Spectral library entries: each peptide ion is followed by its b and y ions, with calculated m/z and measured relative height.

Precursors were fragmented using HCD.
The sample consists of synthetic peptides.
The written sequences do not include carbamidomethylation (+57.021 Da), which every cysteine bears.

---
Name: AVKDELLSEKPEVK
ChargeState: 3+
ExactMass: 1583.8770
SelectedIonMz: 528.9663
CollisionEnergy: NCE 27
peak_list:
  147.1128: 136  # y1
  171.1128: 136  # b2
  246.1812: 455  # y2
  408.7267: 136  # y7(2+)
  465.2687: 91  # y8(2+)
  472.2766: 636  # y4
  521.8108: 45  # y9(2+)
  543.2773: 91  # b5
  600.3715: 91  # y5
  643.8455: 364  # y11(2+)
  656.3614: 273  # b6
  670.3588: 409  # b12(2+)
  707.8930: 1000  # y12(2+)
  719.8930: 45  # b13(2+)
  729.4141: 91  # y6
  769.4454: 91  # b7
  816.4462: 227  # y7

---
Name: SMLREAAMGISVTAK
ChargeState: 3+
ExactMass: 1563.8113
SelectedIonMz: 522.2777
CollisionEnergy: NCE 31
peak_list:
  147.1128: 160  # y1
  218.1499: 100  # y2
  219.0798: 70  # b2
  309.1574: 20  # b5(2+)
  309.6947: 20  # y6(2+)
  319.1976: 220  # y3
  344.6760: 60  # b6(2+)
  380.1945: 50  # b7(2+)
  403.7257: 60  # y8(2+)
  418.2660: 110  # y4
  474.2255: 20  # b9(2+)
  488.2650: 40  # b4
  505.2980: 740  # y5
  618.3821: 150  # y6
  673.8766: 480  # y13(2+)
  675.4036: 1000  # y7
  688.3447: 250  # b6
  739.3969: 50  # y14(2+)
  759.3818: 980  # b7
  806.4440: 220  # y8
  877.4811: 50  # y9
  890.4222: 140  # b8
  947.4437: 360  # b9
  1060.5278: 10  # b10

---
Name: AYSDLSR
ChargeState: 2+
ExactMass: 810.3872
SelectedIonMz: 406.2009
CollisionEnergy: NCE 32
peak_list:
  175.1190: 100  # y1
  235.1077: 80  # b2
  262.1510: 50  # y2
  375.2350: 390  # y3
  490.2620: 140  # y4
  577.2940: 1000  # y5
  740.3574: 90  # y6